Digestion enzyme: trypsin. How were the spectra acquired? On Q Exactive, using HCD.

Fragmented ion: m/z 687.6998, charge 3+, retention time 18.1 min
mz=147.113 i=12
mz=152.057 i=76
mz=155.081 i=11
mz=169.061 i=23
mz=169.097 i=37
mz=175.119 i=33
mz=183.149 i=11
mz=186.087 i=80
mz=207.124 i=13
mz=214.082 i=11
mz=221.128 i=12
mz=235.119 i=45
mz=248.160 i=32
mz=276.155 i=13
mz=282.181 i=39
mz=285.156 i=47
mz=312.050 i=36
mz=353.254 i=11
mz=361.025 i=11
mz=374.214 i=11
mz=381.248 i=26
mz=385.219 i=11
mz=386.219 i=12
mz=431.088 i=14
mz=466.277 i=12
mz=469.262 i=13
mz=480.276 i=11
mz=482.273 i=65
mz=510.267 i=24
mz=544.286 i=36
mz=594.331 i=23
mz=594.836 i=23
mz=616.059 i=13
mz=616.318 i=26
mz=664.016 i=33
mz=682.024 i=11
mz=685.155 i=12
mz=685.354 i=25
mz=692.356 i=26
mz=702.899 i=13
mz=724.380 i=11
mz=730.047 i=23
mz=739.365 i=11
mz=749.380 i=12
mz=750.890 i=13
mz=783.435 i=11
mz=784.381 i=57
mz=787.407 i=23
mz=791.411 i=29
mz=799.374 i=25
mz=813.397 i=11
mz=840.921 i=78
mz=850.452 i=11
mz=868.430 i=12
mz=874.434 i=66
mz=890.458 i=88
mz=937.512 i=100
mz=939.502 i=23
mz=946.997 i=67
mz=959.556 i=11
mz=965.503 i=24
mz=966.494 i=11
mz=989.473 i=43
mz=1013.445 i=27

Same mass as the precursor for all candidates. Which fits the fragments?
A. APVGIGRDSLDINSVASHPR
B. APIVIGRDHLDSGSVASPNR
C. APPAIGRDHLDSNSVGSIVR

B (APIVIGRDHLDSGSVASPNR).

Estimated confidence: secure
Labelled peaks: b2 169.097 | y1 175.119 | b3 282.181 | a4 353.254 | b4 381.248 | y3 386.219 | b9++ 480.276 | y5 544.286 | b11++ 594.331 | b11++ 13C 594.836 | y19+++ 664.016 | parent-NH3+++ 682.024 | b15-NH3++ 750.890 | y15++ 784.381 | y8 787.407 | y16++ 840.921 | y9 874.434 | y17++ 890.458 | y18++ 946.997 | b9 959.556 | y10 989.473